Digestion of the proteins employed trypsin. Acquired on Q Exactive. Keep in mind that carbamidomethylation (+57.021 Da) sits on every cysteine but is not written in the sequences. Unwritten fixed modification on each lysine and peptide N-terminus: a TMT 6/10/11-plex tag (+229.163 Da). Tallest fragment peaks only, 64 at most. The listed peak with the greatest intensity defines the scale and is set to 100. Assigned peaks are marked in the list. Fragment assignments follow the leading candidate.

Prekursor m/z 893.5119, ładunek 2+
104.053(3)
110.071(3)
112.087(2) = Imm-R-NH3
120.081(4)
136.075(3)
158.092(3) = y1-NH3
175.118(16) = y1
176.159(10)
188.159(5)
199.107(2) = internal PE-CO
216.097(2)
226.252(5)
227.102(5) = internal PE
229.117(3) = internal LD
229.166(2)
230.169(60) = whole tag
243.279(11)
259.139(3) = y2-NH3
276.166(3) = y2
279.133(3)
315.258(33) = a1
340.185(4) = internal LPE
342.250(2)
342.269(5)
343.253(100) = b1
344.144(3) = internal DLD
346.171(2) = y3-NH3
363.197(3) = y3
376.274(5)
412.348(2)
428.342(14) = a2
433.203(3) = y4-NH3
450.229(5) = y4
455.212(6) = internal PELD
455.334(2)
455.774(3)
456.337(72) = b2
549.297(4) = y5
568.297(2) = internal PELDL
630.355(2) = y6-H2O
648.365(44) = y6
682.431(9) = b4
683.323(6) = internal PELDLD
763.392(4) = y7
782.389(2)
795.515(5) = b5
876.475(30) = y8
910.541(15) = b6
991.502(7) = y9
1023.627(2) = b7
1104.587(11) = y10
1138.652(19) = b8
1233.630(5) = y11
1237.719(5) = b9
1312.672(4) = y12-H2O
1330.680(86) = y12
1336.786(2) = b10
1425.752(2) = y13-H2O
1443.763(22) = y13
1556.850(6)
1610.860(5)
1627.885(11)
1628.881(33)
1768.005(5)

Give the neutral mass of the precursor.
The calculation (m/z − 1.00728) × 2 returns 1785.009 Da.

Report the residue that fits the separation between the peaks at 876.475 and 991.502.
Delta = 115.027; match: aspartate (D) (residue mass 115.027).

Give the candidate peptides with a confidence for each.
LLPELDLDVVSSTR
Reliability: very strong, 99%
Lower-ranked matches: nothing close